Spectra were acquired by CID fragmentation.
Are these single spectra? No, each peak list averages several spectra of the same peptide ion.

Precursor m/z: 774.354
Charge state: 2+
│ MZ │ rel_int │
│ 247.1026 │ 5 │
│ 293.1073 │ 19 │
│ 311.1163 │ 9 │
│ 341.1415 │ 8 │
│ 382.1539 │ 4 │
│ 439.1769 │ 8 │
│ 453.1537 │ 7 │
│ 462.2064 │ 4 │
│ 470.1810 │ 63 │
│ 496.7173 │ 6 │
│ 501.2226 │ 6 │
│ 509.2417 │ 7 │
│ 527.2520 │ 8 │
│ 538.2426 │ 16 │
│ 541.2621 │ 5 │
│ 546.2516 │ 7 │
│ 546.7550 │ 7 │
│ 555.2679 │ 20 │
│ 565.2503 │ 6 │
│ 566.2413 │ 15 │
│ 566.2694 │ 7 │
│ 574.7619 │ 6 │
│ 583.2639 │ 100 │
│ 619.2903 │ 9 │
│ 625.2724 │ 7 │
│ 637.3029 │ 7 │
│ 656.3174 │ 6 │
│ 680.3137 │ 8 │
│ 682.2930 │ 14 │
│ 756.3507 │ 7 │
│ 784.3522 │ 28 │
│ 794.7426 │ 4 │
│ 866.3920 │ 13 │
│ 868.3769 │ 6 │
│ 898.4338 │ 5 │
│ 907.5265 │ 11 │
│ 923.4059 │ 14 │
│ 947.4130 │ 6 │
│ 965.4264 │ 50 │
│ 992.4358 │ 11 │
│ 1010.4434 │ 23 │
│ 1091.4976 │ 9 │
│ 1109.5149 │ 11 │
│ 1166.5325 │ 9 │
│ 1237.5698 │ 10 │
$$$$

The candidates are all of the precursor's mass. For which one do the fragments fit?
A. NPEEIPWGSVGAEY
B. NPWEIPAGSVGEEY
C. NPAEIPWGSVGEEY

Option A. b and y ions with a match: 18 for A, 2 for B and 2 for C.

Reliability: very high, 99%
Peak annotations:
293.1073 y2-H2O
311.1163 y2
341.1415 b3
382.1539 y3
439.1769 y4
453.1537 b4-NH3
470.1810 b4
527.2520 internal-PWGSV
538.2426 y5
555.2679 a5
565.2503 b5-H2O
566.2413 b5-NH3
566.2694 internal-PEEIP
583.2639 b5
625.2724 y6
680.3137 b6
682.2930 y7
866.3920 b7
868.3769 y8
923.4059 b8
947.4130 y9-H2O
965.4264 y9
992.4358 b9-H2O
1010.4434 b9
1091.4976 b10-H2O
1109.5149 b10
1166.5325 b11
1237.5698 b12